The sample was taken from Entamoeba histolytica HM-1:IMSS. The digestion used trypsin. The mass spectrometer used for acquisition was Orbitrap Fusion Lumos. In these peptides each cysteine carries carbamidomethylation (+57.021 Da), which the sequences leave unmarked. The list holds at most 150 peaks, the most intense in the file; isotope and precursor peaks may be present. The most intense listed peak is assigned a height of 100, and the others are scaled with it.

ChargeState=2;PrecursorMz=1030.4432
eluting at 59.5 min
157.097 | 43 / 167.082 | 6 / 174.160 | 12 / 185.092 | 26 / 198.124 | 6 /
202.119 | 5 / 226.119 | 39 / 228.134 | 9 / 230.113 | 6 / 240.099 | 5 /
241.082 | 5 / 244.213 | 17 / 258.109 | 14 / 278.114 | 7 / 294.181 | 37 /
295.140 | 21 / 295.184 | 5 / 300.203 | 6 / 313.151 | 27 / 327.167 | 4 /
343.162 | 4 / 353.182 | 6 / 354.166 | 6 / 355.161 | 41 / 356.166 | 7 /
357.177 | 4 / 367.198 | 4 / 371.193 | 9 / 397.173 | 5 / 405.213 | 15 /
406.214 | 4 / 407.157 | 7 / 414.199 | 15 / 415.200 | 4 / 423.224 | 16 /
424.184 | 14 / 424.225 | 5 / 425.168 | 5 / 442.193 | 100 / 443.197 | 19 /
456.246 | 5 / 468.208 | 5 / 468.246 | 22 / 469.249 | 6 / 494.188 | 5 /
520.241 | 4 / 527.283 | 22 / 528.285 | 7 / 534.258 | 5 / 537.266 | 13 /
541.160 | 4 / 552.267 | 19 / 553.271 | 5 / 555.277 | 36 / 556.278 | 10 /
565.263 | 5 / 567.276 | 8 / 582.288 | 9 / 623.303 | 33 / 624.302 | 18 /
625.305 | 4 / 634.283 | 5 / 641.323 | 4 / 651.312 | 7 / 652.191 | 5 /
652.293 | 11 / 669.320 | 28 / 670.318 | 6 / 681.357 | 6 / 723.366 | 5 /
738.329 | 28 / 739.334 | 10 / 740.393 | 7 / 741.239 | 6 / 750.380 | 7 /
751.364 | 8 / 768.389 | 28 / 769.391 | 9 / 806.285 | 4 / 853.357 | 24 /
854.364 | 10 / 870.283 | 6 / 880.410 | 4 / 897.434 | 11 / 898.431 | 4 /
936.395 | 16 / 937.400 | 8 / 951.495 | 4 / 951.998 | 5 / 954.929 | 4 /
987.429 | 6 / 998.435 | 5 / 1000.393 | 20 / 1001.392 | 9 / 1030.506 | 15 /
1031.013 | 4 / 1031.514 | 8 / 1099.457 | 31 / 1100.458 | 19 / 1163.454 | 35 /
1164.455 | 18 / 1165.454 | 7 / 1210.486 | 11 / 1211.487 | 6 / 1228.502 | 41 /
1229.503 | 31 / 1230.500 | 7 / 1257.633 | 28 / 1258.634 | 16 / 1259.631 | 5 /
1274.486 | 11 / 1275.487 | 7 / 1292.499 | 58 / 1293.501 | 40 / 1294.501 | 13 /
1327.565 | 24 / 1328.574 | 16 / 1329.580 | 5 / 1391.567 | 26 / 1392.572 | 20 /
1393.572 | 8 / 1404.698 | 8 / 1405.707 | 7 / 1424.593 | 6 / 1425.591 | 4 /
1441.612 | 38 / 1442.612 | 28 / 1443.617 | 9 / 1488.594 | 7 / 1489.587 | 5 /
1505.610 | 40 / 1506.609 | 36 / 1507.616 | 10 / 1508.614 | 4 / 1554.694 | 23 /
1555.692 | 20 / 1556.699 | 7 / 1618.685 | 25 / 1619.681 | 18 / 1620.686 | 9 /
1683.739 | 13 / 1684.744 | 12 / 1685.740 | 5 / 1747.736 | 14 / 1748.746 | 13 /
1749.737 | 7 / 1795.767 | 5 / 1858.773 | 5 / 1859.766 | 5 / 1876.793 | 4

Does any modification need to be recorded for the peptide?
Yes, it bears oxidation on M10.

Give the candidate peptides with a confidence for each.
SPQELNVEYM[Oxidation]DDAEEFK
Conf.: secure

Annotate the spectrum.
294.181 is y2; 423.224 is y3; 552.267 is y4; 623.303 is y5; 738.329 is y6; 853.357 is y7; 1000.393 is y8; 1163.454 is y9; 1292.499 is y10; 1391.567 is y11; 1505.610 is y12; 1618.685 is y13; 1747.736 is y14; 185.092 is b2; 313.151 is b3; 442.193 is b4; 555.277 is b5; 669.320 is b6; 768.389 is b7; 897.434 is b8; 405.213 is y3-H2O; 534.258 is y4-H2O; 936.395 is y8-CH4SO; 1099.457 is y9-CH4SO; 1228.502 is y10-CH4SO; 1274.486 is y10-H2O; 1327.565 is y11-CH4SO; 1441.612 is y12-CH4SO; 1488.594 is y12-NH3; 1554.694 is y13-CH4SO; 1683.739 is y14-CH4SO; 1858.773 is y15-NH3; 167.082 is b2-H2O; 295.140 is b3-H2O; 424.184 is b4-H2O; 425.168 is b4-NH3; 537.266 is b5-H2O; 651.312 is b6-H2O; 652.293 is b6-NH3; 750.380 is b7-H2O; 751.364 is b7-NH3; 880.410 is b8-NH3; 157.097 is a2; 414.199 is a4; 527.283 is a5; 641.323 is a6; 740.393 is a7; 198.124 is internal PQ-CO; 226.119 is internal PQ; 228.134 is internal LN; 230.113 is internal QE-CO; 240.099 is internal QE-H2O; 258.109 is internal QE; 343.162 is internal NVE; 353.182 is internal QEL-H2O; 355.161 is internal PQE; 357.177 is internal ELN; 371.193 is internal QEL; 456.246 is internal ELNV; 468.246 is internal PQEL; 541.160 is internal YM[Oxidation]DD; 582.288 is internal PQELN; 681.357 is internal PQELNV; 295.184 is y2 M+1; 356.166 is internal PQE M+1; 406.214 is y3-H2O M+1; 415.200 is a4 M+1; 424.225 is y3 M+1; 443.197 is b4 M+1; 469.249 is internal PQEL M+1; 528.285 is a5 M+1; 553.271 is y4 M+1; 556.278 is b5 M+1; 624.302 is y5 M+1; 625.305 is y5 M+2; 670.318 is b6 M+1; 739.334 is y6 M+1; 769.391 is b7 M+1; 854.364 is y7 M+1; 898.431 is b8 M+1; 937.400 is y8-CH4SO M+1; 1001.392 is y8 M+1; 1100.458 is y9-CH4SO M+1; 1164.455 is y9 M+1; 1165.454 is y9 M+2; 1229.503 is y10-CH4SO M+1; 1230.500 is y10-CH4SO M+2; 1275.487 is y10-H2O M+1; 1293.501 is y10 M+1; 1294.501 is y10 M+2; 1328.574 is y11-CH4SO M+1; 1329.580 is y11-CH4SO M+2; 1392.572 is y11 M+1; 1393.572 is y11 M+2; 1442.612 is y12-CH4SO M+1; 1443.617 is y12-CH4SO M+2; 1489.587 is y12-NH3 M+1; 1506.609 is y12 M+1; 1507.616 is y12 M+2; 1508.614 is y12 M+3; 1555.692 is y13-CH4SO M+1; 1556.699 is y13-CH4SO M+2; 1619.681 is y13 M+1; 1620.686 is y13 M+2; 1684.744 is y14-CH4SO M+1; 1685.740 is y14-CH4SO M+2; 1748.746 is y14 M+1; 1749.737 is y14 M+2; 1859.766 is y15-NH3 M+1

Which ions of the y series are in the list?
y2, y3, y4, y5, y6, y7, y8, y9, y10, y11, y12, y13 and y14.

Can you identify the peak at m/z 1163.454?
Assignment for m/z 1163.454: y9, i.e. the last 9 residues (YMDDAEEFK), charge 1+.